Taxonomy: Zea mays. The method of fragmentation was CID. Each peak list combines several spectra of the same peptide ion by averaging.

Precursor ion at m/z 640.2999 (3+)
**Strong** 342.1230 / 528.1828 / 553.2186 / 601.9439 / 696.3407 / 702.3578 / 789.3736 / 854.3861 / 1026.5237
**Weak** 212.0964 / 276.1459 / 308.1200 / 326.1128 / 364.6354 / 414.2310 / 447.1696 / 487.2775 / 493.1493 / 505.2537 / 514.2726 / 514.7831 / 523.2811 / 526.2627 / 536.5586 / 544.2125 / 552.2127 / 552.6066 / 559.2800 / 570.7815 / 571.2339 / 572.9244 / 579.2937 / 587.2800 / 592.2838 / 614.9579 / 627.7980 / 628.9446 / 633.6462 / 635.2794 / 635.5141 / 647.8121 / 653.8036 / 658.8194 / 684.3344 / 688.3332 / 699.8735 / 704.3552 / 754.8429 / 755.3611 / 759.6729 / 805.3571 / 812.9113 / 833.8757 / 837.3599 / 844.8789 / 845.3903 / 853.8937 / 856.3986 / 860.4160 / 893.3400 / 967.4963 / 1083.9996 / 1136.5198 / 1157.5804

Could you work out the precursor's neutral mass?
The calculation (m/z − 1.00728) × 3 returns 1917.878 Da.

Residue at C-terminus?
K (lysine).

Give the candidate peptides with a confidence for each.
DPEADPHMPNLPEVTEK
Match probability: 0.99
Other possibilities: none close

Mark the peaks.
int PN at 212.10, y_2+ at 276.15, b_3+ at 342.12, b_8++ at 447.17, y_9-NH3++ at 505.25, b_5+ at 528.18, b_10-NH3++ at 544.21, y_10-NH3++ at 570.78, y_10++ at 579.29, y_5-H2O+ at 587.28, y_16+++ at 601.94, y_11++ at 647.81, y_6-H2O+ at 684.33, y_12++ at 696.34, y_6+ at 702.36, y_14++ at 789.37, y_15-H2O++ at 844.88, y_15-NH3++ at 845.39, y_15++ at 853.89, y_15++ isotope at 854.39, b_8+ at 893.34, y_9+ at 1026.52, y_10+ at 1157.58